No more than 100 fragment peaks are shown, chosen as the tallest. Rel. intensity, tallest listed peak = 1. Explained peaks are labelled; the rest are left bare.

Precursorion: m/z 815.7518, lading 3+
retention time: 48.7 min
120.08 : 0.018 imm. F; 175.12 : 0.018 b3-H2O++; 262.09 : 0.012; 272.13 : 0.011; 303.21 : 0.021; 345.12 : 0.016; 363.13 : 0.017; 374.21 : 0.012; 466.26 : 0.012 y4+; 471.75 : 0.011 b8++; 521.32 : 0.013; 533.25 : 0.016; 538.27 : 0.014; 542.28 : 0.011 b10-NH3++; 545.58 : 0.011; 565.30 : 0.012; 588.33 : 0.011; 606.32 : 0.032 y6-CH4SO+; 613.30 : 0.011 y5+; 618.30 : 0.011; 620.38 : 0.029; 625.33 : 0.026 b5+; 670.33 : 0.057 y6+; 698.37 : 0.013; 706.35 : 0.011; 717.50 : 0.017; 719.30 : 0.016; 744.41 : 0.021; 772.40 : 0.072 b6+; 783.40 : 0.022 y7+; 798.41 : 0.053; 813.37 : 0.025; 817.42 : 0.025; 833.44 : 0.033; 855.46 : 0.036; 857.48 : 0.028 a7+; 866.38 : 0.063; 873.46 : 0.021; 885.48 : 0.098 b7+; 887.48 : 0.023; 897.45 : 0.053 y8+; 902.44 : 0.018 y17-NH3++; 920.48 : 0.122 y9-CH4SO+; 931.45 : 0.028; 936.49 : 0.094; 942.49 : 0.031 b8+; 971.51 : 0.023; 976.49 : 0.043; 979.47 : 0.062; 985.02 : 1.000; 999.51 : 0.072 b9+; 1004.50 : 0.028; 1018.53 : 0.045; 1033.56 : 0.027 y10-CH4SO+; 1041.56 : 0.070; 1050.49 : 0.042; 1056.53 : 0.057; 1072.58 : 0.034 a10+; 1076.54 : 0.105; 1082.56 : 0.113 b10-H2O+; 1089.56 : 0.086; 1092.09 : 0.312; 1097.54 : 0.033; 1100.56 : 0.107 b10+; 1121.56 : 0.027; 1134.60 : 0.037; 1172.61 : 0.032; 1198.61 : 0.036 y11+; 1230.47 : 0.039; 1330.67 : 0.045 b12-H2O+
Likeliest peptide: LRPEEFIGGTFTISNLGM(+15.99)YGVK - firm, 99%
Calculated monoisotopic mass: 2444.2410 Da
Error: -3.0 ppm
Intensity explained: 28%
Backbone bonds with an ion: 12 of 21
Source protein: Acetyltransferase component of pyruvate dehydrogenase complex (PPAR00522_LOCUS18700, A0A7S0YMC2)
Position in protein: 515-536
Neutral mass: 2444.234 Da

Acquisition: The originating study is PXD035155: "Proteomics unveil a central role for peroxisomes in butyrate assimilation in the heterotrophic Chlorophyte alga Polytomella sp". The origin of the sample is Polytomella sp. SAG 198.80. Recorded for this sample: strain: SAG 198.80; material: cells; medium: HBP medium with butyrate (1 gC/L); time: exponential growth phase. The protein sample was treated with trypsin for digestion. Recorded on Q Exactive HF.